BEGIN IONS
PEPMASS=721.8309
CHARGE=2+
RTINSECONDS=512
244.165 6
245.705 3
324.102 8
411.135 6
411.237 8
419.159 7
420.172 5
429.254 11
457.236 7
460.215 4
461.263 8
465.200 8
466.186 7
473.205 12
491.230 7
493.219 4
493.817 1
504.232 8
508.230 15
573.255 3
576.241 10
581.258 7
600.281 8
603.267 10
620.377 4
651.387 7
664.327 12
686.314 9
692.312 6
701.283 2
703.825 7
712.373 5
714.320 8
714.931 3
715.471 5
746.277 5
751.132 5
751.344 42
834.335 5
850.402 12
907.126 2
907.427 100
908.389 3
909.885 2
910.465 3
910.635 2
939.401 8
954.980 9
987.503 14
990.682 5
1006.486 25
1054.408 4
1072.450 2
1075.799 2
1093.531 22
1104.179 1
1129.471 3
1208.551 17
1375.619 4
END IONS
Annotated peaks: 244.165 y2, 419.159 b4-H2O, 664.327 a7, 686.314 y12(2+), 692.312 b7, 751.344 y6, 834.335 b8-H2O, 850.402 y7, 907.427 y8, 1006.486 y9, 1093.531 y10, 1208.551 y11
Best candidate: AYDSVGVC[+57.0215]YPSPK [secure]
Modifications: carbamidomethylation on C8; Formula: C64H95N15O21S; Intensity explained: 49%; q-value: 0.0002; Organism: Mus musculus; Neutral mass: 1441.647 Da; Residues whose order the peaks leave open: C8-S11, P12-K13

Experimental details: Species: Mus musculus. Sample conditions: method: nanoLC-MS/MS, timsTOF Pro. Digestion protease: trypsin.